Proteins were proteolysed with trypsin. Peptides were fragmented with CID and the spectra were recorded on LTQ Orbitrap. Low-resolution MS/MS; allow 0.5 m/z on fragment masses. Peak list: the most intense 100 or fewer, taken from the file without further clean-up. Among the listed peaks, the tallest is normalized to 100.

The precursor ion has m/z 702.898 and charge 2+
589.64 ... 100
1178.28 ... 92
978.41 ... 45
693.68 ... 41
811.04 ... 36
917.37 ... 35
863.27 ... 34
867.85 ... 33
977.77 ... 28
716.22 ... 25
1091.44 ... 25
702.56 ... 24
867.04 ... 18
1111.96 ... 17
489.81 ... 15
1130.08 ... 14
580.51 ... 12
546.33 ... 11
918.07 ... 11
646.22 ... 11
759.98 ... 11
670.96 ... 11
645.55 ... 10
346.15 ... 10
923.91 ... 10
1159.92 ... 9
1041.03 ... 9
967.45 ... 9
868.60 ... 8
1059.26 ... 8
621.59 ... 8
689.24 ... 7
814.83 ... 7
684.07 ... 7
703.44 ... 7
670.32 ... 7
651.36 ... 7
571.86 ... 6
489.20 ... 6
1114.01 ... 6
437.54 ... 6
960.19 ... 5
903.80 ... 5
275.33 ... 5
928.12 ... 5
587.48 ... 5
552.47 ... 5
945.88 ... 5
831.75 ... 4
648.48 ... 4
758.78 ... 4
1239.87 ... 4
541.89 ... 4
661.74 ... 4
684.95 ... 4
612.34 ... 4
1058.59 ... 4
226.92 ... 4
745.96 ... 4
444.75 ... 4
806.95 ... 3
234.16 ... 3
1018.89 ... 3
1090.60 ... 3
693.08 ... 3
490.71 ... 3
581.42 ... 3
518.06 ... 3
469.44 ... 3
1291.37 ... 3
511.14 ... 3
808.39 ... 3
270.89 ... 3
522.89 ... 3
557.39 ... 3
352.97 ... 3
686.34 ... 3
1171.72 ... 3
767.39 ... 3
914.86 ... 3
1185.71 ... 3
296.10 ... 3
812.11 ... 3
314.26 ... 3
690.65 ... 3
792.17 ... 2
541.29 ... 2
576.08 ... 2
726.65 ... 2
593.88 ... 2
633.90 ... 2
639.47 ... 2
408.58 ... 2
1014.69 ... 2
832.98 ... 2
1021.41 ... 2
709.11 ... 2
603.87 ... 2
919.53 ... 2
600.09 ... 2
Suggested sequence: LLSLDM[Dioxidation]GALIAGAK
Chance of being right: 0.90
Share of listed intensity explained: 40%
Measured neutral mass: 1403.781 Da
Assignments: 589.64 -> y12²⁺; 1178.28 -> y12; 978.41 -> y10; 693.68 -> precursor-H2O²⁺; 863.27 -> y9; 1091.44 -> y11; 489.81 -> y10²⁺; 546.33 -> y11²⁺; 646.22 -> y13²⁺; 346.15 -> y4; 1059.26 -> b10; 226.92 -> b2; 296.10 -> b3-H2O